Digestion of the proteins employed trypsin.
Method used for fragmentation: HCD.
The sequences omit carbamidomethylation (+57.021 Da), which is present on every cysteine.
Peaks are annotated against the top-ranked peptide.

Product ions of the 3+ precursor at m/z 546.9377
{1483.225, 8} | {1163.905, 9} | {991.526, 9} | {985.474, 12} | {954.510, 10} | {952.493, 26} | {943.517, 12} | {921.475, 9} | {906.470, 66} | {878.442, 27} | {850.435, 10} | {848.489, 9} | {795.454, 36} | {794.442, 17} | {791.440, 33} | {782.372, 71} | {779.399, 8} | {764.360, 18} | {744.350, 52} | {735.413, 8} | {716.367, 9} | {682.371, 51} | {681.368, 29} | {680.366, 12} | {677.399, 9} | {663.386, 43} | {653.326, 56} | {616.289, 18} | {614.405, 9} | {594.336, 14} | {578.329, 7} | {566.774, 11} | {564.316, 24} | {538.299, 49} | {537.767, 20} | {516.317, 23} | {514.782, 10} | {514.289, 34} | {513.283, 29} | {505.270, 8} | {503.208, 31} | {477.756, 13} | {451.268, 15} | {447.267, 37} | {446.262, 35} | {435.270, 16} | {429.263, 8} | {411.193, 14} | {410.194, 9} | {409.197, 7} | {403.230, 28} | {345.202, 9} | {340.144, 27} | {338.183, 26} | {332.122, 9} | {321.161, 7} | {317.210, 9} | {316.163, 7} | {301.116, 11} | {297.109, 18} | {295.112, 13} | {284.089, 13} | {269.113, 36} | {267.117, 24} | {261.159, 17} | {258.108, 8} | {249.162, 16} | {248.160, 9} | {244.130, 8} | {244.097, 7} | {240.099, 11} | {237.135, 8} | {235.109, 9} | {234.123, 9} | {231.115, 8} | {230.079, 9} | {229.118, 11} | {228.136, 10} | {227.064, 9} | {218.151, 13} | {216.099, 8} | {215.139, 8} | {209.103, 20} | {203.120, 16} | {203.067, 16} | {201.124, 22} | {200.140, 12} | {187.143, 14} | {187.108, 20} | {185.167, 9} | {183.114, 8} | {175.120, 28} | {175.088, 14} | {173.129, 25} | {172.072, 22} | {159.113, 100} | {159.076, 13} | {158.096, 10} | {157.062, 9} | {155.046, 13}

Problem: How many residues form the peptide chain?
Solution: Number of residues: 14.

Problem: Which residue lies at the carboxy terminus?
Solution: R, that is, arginine.

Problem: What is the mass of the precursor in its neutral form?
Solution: Computed: 1637.791 Da. Method: (m/z − 1.00728) × 3.

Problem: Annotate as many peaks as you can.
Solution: 175.120 is y1 +R; 338.183 is y2 +Y; 451.268 is y3 +L; 538.299 is y4 +S; 653.326 is y5 +D; 782.372 is y6 +E; 209.103 is b2 +AH; 340.144 is b3 +M; 503.208 is b4 +Y; 616.289 is b5 +I; 744.350 is b7 +AG; 764.360 is y6-H2O

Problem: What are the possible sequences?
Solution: AHMYIAGIEDSLYR (prob. 0.99)